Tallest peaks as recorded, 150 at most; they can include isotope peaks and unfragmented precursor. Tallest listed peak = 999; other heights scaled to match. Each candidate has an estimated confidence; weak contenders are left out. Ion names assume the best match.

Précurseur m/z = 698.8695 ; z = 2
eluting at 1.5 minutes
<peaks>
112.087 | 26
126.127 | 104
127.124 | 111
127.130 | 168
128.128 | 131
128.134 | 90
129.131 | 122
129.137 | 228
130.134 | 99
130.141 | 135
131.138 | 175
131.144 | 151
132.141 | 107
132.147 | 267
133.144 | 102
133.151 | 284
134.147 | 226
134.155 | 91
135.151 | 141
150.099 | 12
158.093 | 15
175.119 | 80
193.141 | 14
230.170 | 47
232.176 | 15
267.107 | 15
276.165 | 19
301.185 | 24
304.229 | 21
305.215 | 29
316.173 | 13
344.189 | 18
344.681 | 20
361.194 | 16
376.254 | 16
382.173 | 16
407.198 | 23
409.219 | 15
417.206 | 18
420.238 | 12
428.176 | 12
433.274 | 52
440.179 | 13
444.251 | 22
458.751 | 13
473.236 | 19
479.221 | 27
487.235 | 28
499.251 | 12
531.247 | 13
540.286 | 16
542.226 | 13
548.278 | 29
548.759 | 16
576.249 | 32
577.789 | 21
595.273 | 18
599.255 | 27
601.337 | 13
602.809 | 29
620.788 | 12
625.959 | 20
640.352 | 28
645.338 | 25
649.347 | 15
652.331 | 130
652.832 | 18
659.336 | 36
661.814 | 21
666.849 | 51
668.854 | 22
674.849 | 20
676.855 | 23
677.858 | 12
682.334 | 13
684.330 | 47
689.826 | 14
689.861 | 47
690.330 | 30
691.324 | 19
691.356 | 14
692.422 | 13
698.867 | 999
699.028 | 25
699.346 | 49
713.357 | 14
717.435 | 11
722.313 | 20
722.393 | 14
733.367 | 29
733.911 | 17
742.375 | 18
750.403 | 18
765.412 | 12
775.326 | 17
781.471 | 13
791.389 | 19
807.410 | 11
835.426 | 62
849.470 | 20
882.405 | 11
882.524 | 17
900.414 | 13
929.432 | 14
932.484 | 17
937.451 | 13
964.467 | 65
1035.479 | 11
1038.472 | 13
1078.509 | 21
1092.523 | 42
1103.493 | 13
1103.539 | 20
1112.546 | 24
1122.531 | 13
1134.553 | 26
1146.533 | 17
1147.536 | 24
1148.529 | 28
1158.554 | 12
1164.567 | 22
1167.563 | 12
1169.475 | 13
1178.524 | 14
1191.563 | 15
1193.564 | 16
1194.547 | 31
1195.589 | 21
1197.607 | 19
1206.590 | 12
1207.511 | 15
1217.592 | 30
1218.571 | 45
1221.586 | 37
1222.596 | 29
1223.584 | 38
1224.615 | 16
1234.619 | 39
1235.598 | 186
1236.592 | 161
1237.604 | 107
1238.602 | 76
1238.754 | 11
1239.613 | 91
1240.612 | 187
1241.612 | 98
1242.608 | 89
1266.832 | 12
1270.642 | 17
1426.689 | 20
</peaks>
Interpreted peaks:
mz,ion
175.119,y1
276.165,y2
548.278,y6
835.426,y9
964.467,y10
433.274,b1
649.347,b3
750.403,b4
849.470,b5
158.093,y1-NH3
417.206,y4-NH3
531.247,y6-NH3
733.367,b4-NH3
689.861,p-H2O^2
698.867,p^2
112.087,R-NH3 immonium
305.215,whole tag
126.127,reporter ion
127.124,reporter ion
127.130,reporter ion
128.128,reporter ion
128.134,reporter ion
129.131,reporter ion
129.137,reporter ion
130.134,reporter ion
130.141,reporter ion
131.138,reporter ion
131.144,reporter ion
132.141,reporter ion
132.147,reporter ion
133.144,reporter ion
133.151,reporter ion
134.147,reporter ion
134.155,reporter ion
135.151,reporter ion
Best hit: [TMTpro]-QESTVGGGTTR
Confidence: near certain, 99%
Close rivals: none in contention
Calculated monoisotopic mass: 1395.7279 Da
Precursor mass error: -2.4 ppm
Matched intensity: 57%
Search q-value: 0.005
From protein: Collagen alpha-1(XIV) chain (COL14A1, Q05707)
Location: 961-971
Measured neutral mass: 1395.724 Da
Order not fixed by the main ion series: G6-T9

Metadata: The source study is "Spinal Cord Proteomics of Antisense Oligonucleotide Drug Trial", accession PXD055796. Origin (species): Homo sapiens. Digestion enzyme: trypsin. Mass spectrometer Orbitrap Astral, fragmentation HCD.